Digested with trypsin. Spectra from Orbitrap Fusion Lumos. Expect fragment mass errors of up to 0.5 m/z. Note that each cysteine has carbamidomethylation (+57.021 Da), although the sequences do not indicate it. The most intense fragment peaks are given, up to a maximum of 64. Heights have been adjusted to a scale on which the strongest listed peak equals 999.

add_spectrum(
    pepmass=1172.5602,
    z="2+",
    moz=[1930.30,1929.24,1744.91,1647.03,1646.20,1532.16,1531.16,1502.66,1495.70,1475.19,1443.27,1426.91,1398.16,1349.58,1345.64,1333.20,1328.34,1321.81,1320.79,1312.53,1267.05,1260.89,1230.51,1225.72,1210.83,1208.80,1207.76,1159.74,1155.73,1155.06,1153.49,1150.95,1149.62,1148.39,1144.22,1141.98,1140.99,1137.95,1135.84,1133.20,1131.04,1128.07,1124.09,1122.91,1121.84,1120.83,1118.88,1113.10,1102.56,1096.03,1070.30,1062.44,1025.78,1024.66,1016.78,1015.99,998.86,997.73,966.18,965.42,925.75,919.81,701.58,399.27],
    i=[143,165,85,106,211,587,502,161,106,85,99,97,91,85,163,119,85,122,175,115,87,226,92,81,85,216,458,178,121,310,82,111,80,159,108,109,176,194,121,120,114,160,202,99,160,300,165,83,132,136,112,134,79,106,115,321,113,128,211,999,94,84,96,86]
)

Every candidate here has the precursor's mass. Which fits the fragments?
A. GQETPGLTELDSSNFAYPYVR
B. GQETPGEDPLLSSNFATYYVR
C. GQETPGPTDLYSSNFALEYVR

B.

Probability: 0.99
Peak labels:
965.42 → y17^2+
1532.16 → y13 M+1
1531.16 → y13
1207.76 → y10
1015.99 → y18^2+
1120.83 → y9
1208.80 → y10 M+1
1646.20 → y14
1137.95 → b11
1320.79 → y11
1929.24 → y17
1121.84 → y9 M+1
1930.30 → y17 M+1
1321.81 → y11 M+1
1144.22 → y20^2+
1024.66 → b10
1647.03 → y14 M+1
701.58 → y5
399.27 → b4-17
1744.91 → b17
919.81 → y7
1025.78 → b10 M+1